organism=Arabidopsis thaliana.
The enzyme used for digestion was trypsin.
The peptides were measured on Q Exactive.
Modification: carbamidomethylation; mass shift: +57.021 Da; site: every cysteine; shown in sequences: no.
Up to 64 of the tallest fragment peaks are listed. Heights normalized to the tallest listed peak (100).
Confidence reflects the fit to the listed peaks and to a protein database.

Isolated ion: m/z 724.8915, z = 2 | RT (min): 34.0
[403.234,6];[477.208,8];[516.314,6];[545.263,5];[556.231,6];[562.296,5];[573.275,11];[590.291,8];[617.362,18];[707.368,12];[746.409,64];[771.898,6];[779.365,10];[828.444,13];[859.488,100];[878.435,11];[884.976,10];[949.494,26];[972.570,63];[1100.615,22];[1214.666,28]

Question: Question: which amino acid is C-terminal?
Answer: R, arginine.

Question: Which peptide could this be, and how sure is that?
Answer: SFNQLIETLIDR 99%

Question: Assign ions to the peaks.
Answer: 403.234 [y3] | 477.208 [b4] | 516.314 [y4] | 562.296 [a5] | 573.275 [b5-17] | 590.291 [b5] | 617.362 [y5] | 746.409 [y6] | 859.488 [y7] | 972.570 [y8] | 1100.615 [y9] | 1214.666 [y10]

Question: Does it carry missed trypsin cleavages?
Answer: None were missed.